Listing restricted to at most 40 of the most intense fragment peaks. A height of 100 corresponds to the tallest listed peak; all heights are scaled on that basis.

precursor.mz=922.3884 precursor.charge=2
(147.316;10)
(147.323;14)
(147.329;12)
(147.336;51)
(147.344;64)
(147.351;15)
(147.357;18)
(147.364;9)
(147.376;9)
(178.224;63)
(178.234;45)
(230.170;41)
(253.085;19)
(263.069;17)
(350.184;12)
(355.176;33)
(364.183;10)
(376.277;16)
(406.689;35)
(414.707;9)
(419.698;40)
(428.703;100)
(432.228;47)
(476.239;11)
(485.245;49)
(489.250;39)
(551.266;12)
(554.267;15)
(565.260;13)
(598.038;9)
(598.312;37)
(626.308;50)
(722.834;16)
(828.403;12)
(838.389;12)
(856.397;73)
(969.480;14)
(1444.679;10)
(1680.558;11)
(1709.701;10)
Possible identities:
1) (+229.16)-SDGHTELC(+57.02)SLDM(+15.99)M(+15.99)S (prob. 99%)
Modifications: a TMT 6/10/11-plex tag on the N-terminus, carbamidomethylation on C8, oxidation on M12 and oxidation on M13; Monoisotopic mass: 1842.7637 Da; Share of listed intensity explained: 40%; Bonds covered: 8 of 13; Protein match: RAN binding protein 17 (Ranbp17, A0ABK0L397); Protein positions: 1151-1164; Precursor neutral mass: 1842.762 Da; Residues whose order the peaks leave open: S1-D2, T5-E6, S9-D11, M13-S14
Explained peaks:
* 230.170 = cleaved tag
* 253.085 = y2
* 432.228 = b2
* 476.239 = b7-H2O^2
* 485.245 = b7^2
* 489.250 = b3
* 565.260 = b8^2
* 598.312 = a4
* 626.308 = b4
* 722.834 = b11^2
* 828.403 = a6
* 838.389 = b6-H2O
* 856.397 = b6
* 969.480 = b7

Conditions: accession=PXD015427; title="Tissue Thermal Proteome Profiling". The sample was sourced from Rattus norvegicus. Digestion enzyme: trypsin. Peptides were fragmented with HCD and the spectra were recorded on Q Exactive.